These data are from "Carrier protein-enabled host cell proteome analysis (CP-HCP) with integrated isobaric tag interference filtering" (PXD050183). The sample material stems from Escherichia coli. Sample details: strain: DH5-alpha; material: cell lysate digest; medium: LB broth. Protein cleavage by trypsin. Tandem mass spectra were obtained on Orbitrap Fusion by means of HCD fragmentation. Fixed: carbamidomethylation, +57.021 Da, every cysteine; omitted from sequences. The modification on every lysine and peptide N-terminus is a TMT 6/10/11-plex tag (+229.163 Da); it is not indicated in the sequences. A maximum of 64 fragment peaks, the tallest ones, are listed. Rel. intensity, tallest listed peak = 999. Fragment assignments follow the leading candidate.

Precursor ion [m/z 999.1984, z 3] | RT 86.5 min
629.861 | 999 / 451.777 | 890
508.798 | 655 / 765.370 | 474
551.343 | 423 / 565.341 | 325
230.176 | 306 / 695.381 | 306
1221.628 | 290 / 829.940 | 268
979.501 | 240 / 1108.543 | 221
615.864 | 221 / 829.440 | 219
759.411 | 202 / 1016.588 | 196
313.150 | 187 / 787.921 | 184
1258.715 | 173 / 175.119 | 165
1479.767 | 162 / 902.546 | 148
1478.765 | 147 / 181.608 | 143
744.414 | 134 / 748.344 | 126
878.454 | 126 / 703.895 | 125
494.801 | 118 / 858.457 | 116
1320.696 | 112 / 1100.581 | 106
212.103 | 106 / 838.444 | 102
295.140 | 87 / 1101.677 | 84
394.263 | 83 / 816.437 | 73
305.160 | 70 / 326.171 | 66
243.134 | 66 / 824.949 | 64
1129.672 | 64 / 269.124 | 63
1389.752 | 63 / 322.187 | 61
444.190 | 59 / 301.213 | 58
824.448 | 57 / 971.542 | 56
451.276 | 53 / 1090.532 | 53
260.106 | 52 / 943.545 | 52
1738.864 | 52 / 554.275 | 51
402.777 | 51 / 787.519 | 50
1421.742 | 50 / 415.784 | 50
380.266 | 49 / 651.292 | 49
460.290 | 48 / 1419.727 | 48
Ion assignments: y1 +R at 175.12, y2 +F at 322.19, y4 +TM at 554.28, y6 +PN at 765.37, y7 +L at 878.45, y8 +T at 979.50, y9 +E at 1108.54, y10 +L at 1221.63, y11 +V at 1320.70, y12 +T at 1421.74, y13 +G at 1478.77, b1 +A at 301.21, b3 +KE at 787.52, b3++ at 394.26, b4 +D at 902.55, b4++ at 451.78, b5 +N at 1016.59, b5++ at 508.80, b6 +I at 1129.67, b6++ at 565.34, b7 +E at 1258.72, b7++ at 629.86, b8 +M at 1389.75, b8++ at 695.38, b9++ +Q at 759.41, b10++ +G at 787.92, b11++ +T at 838.44, y2-NH3 at 305.16, y4-NH3++ at 269.12, y5-NH3 at 651.29, y6-NH3 at 748.34, y9-H2O at 1090.53, b11-H2O++ at 829.44, b11-NH3++ at 829.94, a6 at 1101.68, int(PN) at 212.10, int(IE) at 243.13, int(MQ) at 260.11, int(PNT-H2O) at 295.14, int(PNT) at 313.15, y13 13C at 1479.77
First choice: AKEDNIEMQGTVLETLPNTMFR (99%)
Molecular formula: C124[13C]8H217N31[15N]2O41S2 | Backbone bonds with an ion: 18 of 21 | Protein: Translation initiation factor IF-1 (infA, P69224) | Position in protein: 2-23 | Species: Escherichia coli | Neutral mass: 2994.573 Da